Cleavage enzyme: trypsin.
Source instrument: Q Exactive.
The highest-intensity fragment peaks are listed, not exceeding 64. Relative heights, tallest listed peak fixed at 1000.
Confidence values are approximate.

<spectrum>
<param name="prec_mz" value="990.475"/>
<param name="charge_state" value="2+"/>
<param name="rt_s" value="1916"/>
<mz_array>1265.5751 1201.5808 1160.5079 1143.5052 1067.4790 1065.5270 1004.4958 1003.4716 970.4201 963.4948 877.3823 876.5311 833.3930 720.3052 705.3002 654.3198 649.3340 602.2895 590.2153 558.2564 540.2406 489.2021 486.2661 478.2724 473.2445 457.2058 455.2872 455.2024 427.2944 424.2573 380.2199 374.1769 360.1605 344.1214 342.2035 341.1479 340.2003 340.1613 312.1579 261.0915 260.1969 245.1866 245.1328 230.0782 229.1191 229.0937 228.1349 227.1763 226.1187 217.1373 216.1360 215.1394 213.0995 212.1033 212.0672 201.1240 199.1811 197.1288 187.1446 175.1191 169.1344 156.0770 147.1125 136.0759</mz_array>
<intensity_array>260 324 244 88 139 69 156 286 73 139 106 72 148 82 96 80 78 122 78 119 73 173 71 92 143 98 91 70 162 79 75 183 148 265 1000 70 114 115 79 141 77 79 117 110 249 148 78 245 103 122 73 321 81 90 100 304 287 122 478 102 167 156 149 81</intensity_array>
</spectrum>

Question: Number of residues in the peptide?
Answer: Residue count: 17.

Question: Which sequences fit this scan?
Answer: LLDIMEPTPETM[Oxidation]DSLMK [95%]

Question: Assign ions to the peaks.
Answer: 147.1125 = y1 | 199.1811 = a2 | 227.1763 = b2 | 342.2035 = b3 | 360.1605 = int DIM | 374.1769 = int IME | 427.2944 = a4 | 455.2872 = b4 | 473.2445 = int LDIM | 478.2724 = y4 | 489.2021 = int DIME | 590.2153 = int PETM[Oxidation]D | 877.3823 = y15(2+) | 970.4201 = y8 | 1003.4716 = y9-64 | 1067.4790 = y9 | 1201.5808 = y11-64 | 1265.5751 = y11

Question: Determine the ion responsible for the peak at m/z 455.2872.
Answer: At m/z 455.2872 the ion is b4, which denotes the first 4 residues (LLDI), charge 1+.